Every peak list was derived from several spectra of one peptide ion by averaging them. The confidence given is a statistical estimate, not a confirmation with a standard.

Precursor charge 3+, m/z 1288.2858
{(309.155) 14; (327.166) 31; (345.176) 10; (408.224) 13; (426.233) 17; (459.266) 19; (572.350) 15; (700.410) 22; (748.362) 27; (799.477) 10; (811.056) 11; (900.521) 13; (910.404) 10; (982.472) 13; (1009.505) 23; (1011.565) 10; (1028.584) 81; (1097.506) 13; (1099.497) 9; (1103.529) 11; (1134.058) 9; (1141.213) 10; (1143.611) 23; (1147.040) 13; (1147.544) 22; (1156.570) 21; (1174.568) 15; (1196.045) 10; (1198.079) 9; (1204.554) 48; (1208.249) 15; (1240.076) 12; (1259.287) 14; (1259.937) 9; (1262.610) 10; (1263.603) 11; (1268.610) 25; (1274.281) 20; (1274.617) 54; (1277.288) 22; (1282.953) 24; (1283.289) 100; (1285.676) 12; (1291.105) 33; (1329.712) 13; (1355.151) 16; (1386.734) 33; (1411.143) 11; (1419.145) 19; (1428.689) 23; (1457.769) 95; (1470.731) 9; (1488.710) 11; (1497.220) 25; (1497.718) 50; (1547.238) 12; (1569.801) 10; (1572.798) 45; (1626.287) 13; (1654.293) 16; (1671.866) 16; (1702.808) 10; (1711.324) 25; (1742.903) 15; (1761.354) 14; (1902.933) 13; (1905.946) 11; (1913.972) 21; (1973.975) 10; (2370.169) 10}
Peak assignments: 459.27: y4 | 572.35: y5 | 700.41: y6 | 799.48: y7 | 900.52: y8 | 1028.58: y9 | 1143.61: y10 | 1329.71: y12 | 1386.73: y13 | 1457.77: y14 | 1572.80: y15 | 1671.87: y16 | 1742.90: y17 | 1902.93: y18 | 1973.98: y19 | 1702.81: b33²⁺ | 1011.57: y9-NH3
Interpretation: PTTVN[Deamidated]GGTVH[Phospho]FKGEVVNAAC[Carbamidomethyl]AVDAGSVDQTVQLGQVR, 0.75; or PTTVNGGTVH[Phospho]FKGEVVN[Deamidated]AAC[Carbamidomethyl]AVDAGSVDQTVQLGQVR, 0.15
Localization is not certain.

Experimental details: Source organism: Escherichia coli. Precursors were fragmented using HCD.